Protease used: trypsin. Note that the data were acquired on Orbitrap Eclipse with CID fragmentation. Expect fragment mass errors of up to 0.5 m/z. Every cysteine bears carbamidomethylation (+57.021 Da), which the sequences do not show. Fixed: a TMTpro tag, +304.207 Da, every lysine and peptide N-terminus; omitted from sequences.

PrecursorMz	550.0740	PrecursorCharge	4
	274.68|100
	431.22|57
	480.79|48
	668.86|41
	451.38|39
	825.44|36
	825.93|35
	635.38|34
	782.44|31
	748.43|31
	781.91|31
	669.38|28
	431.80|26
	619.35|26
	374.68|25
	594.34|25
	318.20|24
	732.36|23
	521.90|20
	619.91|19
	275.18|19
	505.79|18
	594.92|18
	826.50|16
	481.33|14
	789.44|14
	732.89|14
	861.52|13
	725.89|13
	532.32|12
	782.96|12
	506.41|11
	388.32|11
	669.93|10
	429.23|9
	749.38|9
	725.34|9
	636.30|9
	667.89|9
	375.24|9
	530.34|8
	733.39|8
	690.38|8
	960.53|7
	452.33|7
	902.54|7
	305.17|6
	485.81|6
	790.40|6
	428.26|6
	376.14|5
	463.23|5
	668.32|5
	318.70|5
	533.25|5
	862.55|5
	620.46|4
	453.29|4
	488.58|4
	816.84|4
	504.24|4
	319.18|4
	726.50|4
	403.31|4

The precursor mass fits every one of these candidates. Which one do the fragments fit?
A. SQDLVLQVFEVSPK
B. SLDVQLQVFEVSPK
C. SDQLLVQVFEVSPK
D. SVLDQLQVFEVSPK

C fits best. The b and y ion matches total 11 for A, 10 for B, 13 for C and 8 for D.

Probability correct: 0.99
Matched peaks: 274.68 y(2)++ | 318.20 y(3)++ or b(3)++ | 451.38 y(1) | 452.33 y(1) 13C | 505.79 y(6)++ | 530.34 y(2)-H2O | 594.34 b(8)++ | 619.35 y(8)++ | 635.38 y(3) or b(3) | 667.89 b(9)++ | 668.86 y(9)++ | 725.89 y(10)++ | 732.36 b(10)++ | 748.43 b(4) | 749.38 b(4) 13C | 781.91 b(11)++ or y(11)++ | 825.44 b(12)++ | 861.52 b(5) | 862.55 b(5) 13C | 960.53 b(6)